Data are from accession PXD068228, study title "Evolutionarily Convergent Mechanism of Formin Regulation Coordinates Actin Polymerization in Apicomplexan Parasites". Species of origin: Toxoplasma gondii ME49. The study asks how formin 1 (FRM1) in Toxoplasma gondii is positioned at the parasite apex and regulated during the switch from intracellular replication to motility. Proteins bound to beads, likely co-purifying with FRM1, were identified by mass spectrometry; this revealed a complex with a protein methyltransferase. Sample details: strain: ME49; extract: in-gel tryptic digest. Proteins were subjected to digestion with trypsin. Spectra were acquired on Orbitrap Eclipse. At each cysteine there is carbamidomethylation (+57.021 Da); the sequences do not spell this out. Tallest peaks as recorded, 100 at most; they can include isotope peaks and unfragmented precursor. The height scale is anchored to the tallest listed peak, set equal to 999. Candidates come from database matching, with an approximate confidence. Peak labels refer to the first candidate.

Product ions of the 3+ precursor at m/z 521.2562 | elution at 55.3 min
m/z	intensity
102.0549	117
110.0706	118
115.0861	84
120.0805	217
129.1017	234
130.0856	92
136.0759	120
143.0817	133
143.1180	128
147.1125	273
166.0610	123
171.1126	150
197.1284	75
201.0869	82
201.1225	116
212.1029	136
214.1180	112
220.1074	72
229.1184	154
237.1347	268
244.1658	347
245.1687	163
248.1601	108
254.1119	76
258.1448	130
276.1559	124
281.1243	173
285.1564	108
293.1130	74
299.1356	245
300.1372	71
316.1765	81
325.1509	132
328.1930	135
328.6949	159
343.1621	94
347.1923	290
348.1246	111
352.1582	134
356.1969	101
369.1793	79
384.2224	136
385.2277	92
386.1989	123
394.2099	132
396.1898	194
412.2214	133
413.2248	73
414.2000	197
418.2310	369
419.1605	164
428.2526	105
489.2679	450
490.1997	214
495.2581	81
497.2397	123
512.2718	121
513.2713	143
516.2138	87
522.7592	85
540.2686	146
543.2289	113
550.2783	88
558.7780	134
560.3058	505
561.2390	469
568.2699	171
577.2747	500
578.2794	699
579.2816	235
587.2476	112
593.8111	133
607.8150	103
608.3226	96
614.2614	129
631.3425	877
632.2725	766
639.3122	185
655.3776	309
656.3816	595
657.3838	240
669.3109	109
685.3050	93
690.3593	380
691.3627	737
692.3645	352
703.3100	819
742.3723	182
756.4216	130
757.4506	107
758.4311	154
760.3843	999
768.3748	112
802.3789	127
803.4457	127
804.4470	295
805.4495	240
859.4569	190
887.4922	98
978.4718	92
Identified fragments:
760.3843,y8
631.3425,y7
703.3100,b8
632.2725,b7
560.3058,y6
561.2390,b6
489.2679,y5
418.2310,y4
347.1923,y3
147.1125,y1
129.1017,y1-H2O
490.1997,b5
859.4569,y9
639.3122,b8-CH4SO
742.3723,y8-H2O
568.2699,b7-CH4SO
419.1605,b4
143.0817,b2
258.1448,y2-H2O
614.2614,b7-H2O
802.3789,b9
276.1559,y2
497.2397,b6-CH4SO
102.0549,imm E
543.2289,b6-H2O
214.1180,internal AAA
348.1246,internal AM[Oxidation]E
285.1564,internal AAAA
343.1621,internal EAAA
685.3050,b8-H2O
130.0856,y1-NH3
115.0861,a2
316.1765,y7++
Best candidate: AAM[Oxidation]EAAAAVEAAAAAEK
Posterior probability: 99%
Lower-ranked matches: -
Modified residues: oxidation on M3; Formula: C64H108N18O25S; Precursor error: +0.9 ppm; Explained intensity: 43%; Bond coverage: 14 of 16; Source protein: Eukaryotic translation initiation factor 5B (TGME49_214270, S8GDQ5); Species: Toxoplasma gondii; Order taken from the database: M3-E4